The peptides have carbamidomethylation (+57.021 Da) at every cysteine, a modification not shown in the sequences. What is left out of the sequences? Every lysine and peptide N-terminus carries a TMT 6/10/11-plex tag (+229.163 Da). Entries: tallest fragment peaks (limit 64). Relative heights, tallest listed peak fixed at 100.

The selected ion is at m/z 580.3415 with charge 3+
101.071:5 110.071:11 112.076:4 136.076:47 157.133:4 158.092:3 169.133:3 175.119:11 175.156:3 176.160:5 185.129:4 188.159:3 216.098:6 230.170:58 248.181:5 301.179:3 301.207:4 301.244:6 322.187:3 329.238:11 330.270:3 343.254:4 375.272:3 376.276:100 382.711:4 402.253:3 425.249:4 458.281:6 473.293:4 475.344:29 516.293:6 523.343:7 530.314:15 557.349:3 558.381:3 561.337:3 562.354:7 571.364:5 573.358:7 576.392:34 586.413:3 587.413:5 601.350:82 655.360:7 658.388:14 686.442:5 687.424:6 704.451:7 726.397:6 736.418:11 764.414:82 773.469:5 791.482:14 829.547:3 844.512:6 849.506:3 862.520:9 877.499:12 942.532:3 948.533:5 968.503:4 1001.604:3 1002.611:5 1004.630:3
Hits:
1) ATAGAYIASQTVK (99%)
Elemental formula: C72[13C]8H133N17[15N]2O23; Matched intensity: 76%; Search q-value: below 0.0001; Protein's organism: Rattus norvegicus; Observed mass: 1738.003 Da; Order not fixed by the main ion series: none
Explained peaks: y1 (376.276), y2 (475.344), y3 (576.392), y4 (704.451), y5 (791.482), y6 (862.520), b1 (301.207), b2 (402.253), b3 (473.293), b4 (530.314), b5 (601.350), b6 (764.414), b7 (877.499), b8 (948.533), y3-H2O (558.381), y4-H2O (686.442), y4-NH3 (687.424), y5-H2O (773.469), y6-H2O (844.512), a5 (573.358), a6 (736.418), a7 (849.506), internal-IA-CO (157.133), internal-IA (185.129), internal-SQ (216.098), Q immonium (101.071), Y immonium (136.076), intact tag (230.170)

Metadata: Species of origin: Rattus norvegicus. Sample conditions: strain: INS-1E; material: cell lysate; medium: Krebs-Ringer bicarbonate HEPES buffer; multiplexed conditions: high glucose 16.7 mM and low glucose 2.5 mM at 5, 30 and 60 min. Proteins were cut into peptides with trypsin. Instrument for these spectra: LTQ Orbitrap Elite.